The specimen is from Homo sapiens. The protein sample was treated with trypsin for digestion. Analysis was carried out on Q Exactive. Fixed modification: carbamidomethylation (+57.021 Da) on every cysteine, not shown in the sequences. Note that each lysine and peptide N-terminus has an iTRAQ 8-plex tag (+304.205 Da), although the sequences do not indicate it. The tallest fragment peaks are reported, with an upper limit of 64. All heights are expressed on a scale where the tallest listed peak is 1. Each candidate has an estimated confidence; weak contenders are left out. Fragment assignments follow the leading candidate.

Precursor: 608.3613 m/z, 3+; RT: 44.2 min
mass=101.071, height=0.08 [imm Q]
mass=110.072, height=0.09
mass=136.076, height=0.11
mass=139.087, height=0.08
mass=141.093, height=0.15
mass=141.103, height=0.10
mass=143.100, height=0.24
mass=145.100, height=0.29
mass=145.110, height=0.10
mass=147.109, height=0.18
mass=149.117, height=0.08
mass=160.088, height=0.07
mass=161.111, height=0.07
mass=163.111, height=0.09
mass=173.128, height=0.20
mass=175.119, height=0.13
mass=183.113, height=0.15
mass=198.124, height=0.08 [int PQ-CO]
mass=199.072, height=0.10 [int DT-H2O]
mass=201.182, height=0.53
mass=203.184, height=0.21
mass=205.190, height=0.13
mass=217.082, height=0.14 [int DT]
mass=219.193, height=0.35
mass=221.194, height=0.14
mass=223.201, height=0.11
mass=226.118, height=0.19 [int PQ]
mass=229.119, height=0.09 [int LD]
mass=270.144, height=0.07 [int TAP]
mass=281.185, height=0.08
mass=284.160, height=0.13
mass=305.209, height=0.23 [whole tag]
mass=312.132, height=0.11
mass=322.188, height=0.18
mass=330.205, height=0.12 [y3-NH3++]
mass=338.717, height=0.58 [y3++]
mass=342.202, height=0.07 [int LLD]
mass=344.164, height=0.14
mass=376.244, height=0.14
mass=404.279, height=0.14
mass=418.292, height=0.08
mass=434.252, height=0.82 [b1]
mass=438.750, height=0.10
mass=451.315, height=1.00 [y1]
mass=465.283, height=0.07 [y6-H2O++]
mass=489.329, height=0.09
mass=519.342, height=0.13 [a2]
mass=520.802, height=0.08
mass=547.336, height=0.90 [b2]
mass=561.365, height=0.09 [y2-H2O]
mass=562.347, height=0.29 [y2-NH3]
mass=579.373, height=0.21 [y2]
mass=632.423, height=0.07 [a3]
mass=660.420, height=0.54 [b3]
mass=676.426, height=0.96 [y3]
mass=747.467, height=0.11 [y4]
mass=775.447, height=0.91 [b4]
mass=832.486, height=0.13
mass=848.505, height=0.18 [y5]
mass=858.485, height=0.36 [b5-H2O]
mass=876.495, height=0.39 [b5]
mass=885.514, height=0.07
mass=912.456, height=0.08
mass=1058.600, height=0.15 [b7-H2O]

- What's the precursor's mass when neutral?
  1822.062 Da, where the mass equals 3 times (m/z − 1.00728).

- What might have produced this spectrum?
  ELLDTVTAPQK, high, 99%

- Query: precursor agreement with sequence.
  The calculated m/z comes out at 608.3627, for an error of -2.2 ppm.

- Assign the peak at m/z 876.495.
  m/z 876.495 is assigned as b5, that is, the first 5 residues (ELLDT), charge 1+.

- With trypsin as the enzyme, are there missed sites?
  No missed cleavages.

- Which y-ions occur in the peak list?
  y1, y2, y3, y4 and y5.